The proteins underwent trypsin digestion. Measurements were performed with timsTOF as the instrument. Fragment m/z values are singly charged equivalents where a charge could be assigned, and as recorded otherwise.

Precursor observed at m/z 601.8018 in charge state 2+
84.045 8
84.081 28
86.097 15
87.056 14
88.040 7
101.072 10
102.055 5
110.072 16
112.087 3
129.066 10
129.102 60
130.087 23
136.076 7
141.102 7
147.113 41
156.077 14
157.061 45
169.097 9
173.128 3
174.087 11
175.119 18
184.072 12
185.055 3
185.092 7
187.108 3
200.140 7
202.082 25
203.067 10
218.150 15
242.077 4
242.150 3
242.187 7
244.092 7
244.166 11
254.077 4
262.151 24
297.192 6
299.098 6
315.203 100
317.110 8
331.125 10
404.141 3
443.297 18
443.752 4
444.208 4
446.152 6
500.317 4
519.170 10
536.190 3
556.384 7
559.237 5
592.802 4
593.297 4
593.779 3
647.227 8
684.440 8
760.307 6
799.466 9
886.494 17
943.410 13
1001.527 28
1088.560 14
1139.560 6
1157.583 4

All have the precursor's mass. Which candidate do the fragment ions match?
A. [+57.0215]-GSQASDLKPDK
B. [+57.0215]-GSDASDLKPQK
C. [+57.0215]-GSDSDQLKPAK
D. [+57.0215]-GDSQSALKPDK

Option C, [+57.0215]-GSDSDQLKPAK. Looking at matched b and y ions, we get 4 for A, 8 for B, 17 for C and 5 for D.

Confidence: very likely, 90%
Identified fragments: y3+ 315.203 | y1-H2O+ 129.102 | y1+ 147.113 | imm(K-NH3) 84.081 | y9+ 1001.527 | b2+ 202.082 | y1-NH3+ 130.087 | y4+ 443.297 | y8+ 886.494 | imm(L/I) 86.097 | y2+ 218.150 | a1+ 87.056 | y10+ 1088.560 | b2-H2O+ 184.072 | a2+ 174.087 | int(SDQ) 331.125 | imm(Q) 101.072 | b5+ 519.170 | int(SD) 203.067 | y7+ 799.466 | int(PA) 169.097 | b6+ 647.227 | imm(Q-NH3) 84.045 | y6+ 684.440 | b3+ 317.110 | int(DQ) 244.092 | int(PA-CO) 141.102 | imm(D) 88.040 | int(LK) 242.187 | y5+ 556.384 | y2-H2O+ 200.140 | b7+ 760.307 | b3-H2O+ 299.098 | int(DSDQ) 446.152 | y3-H2O+ 297.192 | precursor-H2O++ 592.802 | y8++ 443.752 | precursor-NH3++ 593.297 | int(SDQL) 444.208 | int(SD-H2O) 185.055 | int(QL) 242.150 | b4+ 404.141